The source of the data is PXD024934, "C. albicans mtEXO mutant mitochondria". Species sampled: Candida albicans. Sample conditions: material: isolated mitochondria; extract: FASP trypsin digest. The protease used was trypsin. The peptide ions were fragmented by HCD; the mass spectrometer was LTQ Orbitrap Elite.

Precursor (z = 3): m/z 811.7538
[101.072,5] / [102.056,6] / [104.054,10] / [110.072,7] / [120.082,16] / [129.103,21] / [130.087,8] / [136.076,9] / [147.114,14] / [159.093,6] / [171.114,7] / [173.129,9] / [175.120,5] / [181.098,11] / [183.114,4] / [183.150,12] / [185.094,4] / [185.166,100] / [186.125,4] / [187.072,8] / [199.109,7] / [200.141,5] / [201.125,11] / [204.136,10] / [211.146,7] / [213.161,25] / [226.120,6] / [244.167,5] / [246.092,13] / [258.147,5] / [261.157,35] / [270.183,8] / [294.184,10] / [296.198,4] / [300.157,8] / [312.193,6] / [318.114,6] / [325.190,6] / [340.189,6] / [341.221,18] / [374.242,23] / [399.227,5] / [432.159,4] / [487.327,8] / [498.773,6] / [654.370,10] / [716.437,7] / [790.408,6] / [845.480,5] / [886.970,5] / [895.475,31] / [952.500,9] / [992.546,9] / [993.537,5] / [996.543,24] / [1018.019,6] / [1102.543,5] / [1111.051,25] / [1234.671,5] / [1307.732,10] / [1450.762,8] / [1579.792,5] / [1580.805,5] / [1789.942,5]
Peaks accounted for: 147.114 y1; 204.136 y2; 261.157 y3; 374.242 y4; 487.327 y5; 244.167 y5^2; 716.437 y7; 845.480 y8; 992.546 y9; 1450.762 y13; 1579.792 y14; 790.408 y14^2; 1789.942 y16; 895.475 y16^2; 952.500 y17^2; 1018.019 y18^2; 1111.051 y20^2; 213.161 b2; 270.183 b3; 399.227 b4; 129.103 y1-18; 130.087 y1-17; 186.125 y2-18; 886.970 y16-17^2; 1102.543 y20-17^2; 185.166 a2; 171.114 int. IG; 183.150 int. PI-28; 187.072 int. GE; 211.146 int. PI; 246.092 int. MN; 300.157 int. IGE; 318.114 int. GEM; 325.190 int. NPI; 340.189 int. PIE; 341.221 int. IIGG; 432.159 int. GEMN; 101.072 Imm-Q; 102.056 Imm-E; 104.054 Imm-M; 120.082 Imm-F; 1580.805 y14 isotope
Candidate: VIGEMNPIESENKFETQIIGGK (prob. 0.99)
Molecular formula: C106H173N27O36S
Share of listed intensity explained: 76%
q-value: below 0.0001
Precursor neutral mass: 2432.240 Da